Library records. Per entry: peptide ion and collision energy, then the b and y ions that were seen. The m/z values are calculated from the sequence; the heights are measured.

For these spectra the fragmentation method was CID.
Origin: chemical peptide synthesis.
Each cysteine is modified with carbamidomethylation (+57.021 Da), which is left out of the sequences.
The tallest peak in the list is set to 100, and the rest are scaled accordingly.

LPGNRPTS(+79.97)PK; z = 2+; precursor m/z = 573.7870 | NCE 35
211.144	1	b2
244.166	10	y2
382.208	2	b4
411.164	9	y3
440.208	4	y7++
452.208	6	b8++
468.719	100	y8++
500.734	4	b9++
512.212	2	y4
517.245	33	y9++
538.310	11	b5
609.264	9	y5
635.362	1	b6
736.410	3	b7
879.408	2	y7
903.408	1	b8
936.430	5	y8

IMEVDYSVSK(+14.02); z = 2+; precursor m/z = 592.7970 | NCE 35
245.132	22	b2
248.160	4	y2
347.229	3	y3
356.679	2	y6++
374.174	19	b3
434.261	11	y4
470.735	34	y8++
473.243	12	b4
536.255	14	y9++
597.324	2	y5
712.351	31	y6
751.333	4	b6
811.420	33	y7
838.365	2	b7
937.434	2	b8
940.462	100	y8
1071.503	6	y9

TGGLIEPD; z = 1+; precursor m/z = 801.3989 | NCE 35
231.098	1	y2
329.182	3	b4
360.140	6	y3
442.266	7	b5
473.224	2	y4
571.309	100	b6
586.308	1	y5
643.330	2	y6
668.361	16	b7

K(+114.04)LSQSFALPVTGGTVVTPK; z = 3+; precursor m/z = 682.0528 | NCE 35
244.166	19	y2
272.179	5	y5++
329.680	2	b5++
345.213	42	y3
351.213	3	y7++
356.229	9	b2
379.724	3	y8++
403.214	4	b6++
430.248	6	y9++
438.732	7	b7++
443.261	6	b3
444.282	8	y4
479.782	5	y10++
495.274	45	b8++
528.308	100	y11++
543.350	8	y5
571.320	4	b4
584.850	15	y12++
593.335	16	b10++
620.369	11	y13++
644.398	88	y6
658.352	13	b5
672.370	33	b12++
693.903	4	y14++
700.880	13	b13++
701.419	18	y7
737.419	6	y15++
751.404	9	b14++
758.441	33	y8
800.938	18	b15++
805.420	8	b6
844.965	15	y17++
850.473	78	b16++
859.488	24	y9
876.457	24	b7
900.996	34	b17++
901.507	74	y18++
958.557	14	y10
989.541	53	b8
1055.609	37	y11
1086.594	3	b9
1185.663	2	b10

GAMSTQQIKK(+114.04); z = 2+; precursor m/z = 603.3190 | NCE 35
260.106	5	b3
261.156	6	y1
347.138	4	b4
389.251	48	y2
430.253	11	y6++
448.186	6	b5
473.245	3	b9++
473.769	40	y7++
502.335	44	y3
539.290	97	y8++
574.808	90	y9++
576.245	100	b6
630.393	37	y4
704.303	18	b7
758.452	33	y5
817.387	36	b8
859.500	31	y6
945.482	1	b9
946.532	55	y7
1077.572	8	y8

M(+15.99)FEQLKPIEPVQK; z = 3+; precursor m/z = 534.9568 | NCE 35
236.150	3	y4++
295.111	12	b2
397.199	9	b6++
405.740	100	y7++
424.154	9	b3
445.726	3	b7++
469.787	28	y8++
471.293	34	y4
502.268	6	b8++
526.329	31	y9++
552.212	9	b4
590.358	28	y10++
600.335	16	y5
654.880	97	y11++
665.296	44	b5
713.419	6	y6
728.879	38	b12++
793.391	12	b6
810.472	66	y7

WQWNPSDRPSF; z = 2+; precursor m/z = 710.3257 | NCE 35
253.118	3	y2
311.153	2	y5++
315.145	46	b2
350.171	12	y3
354.669	2	y6++
403.196	2	y7++
460.217	2	y8++
501.224	15	b3
506.272	23	y4
535.744	2	b8++
553.257	9	y9++
584.270	5	b9++
615.267	38	b4
617.286	7	y10++
621.299	10	y5
627.786	43	b10++
799.352	2	b6
805.384	100	y7
914.379	9	b7
919.427	47	y8
1070.480	11	b8
1105.506	96	y9

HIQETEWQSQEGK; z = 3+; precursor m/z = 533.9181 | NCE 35
204.134	8	y2
251.150	1	b2
305.153	6	b5++
333.177	11	y3
338.667	9	y6++
369.674	8	b6++
379.209	3	b3
431.706	71	y7++
461.235	14	y4
462.714	51	b7++
496.228	3	y8++
508.251	11	b4
526.743	6	b8++
546.751	2	y9++
548.267	71	y5
570.259	11	b9++
609.299	10	b5
634.289	8	b10++
676.326	37	y6
698.810	31	b11++
727.321	8	b12++
738.342	100	b6
862.405	20	y7
924.421	8	b7
991.448	2	y8
1052.480	2	b8